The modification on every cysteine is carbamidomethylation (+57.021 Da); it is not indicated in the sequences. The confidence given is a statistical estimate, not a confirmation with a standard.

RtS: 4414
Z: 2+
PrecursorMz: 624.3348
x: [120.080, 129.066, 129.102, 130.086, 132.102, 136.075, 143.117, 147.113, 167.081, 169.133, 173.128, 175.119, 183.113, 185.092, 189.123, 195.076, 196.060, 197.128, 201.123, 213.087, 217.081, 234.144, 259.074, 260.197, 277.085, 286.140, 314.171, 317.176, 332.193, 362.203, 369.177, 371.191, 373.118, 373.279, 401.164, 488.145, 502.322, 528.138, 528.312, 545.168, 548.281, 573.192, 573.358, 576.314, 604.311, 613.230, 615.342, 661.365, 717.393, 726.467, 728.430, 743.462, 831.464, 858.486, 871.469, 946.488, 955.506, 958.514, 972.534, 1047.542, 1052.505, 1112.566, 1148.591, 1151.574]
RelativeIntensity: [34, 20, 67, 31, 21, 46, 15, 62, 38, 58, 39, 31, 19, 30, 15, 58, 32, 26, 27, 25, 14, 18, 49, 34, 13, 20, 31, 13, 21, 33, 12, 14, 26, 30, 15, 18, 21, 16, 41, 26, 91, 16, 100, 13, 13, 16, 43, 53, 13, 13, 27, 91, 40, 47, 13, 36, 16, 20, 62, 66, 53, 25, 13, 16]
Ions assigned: y5 (548.281); y1-H2O (129.102); y10 (1047.542); y1 (147.113); y6 (661.365); y8 (831.464); a2 (173.128); y4 (362.203); y1-NH3 (130.086); b2 (201.123); internal-DGL (286.140); b2-H2O (183.113); y2 (234.144); y11 (1148.591)
Peptide candidates:
#1 VTTDGLIWGASK, confident, 99%
Modified residues: none
Chemical formula: C56H90N14O18
Calculated mass: 1246.6558 Da
Precursor mass error: -0.6 ppm
Measured neutral mass: 1246.655 Da
Residues the ladder does not order: T3-D4, G5-L6, G9-A10

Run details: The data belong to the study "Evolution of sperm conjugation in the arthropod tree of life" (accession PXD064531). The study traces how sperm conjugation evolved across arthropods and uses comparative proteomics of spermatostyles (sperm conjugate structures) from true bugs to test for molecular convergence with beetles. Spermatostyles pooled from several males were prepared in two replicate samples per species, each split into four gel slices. The protease here was trypsin. Source instrument: Orbitrap Fusion Lumos.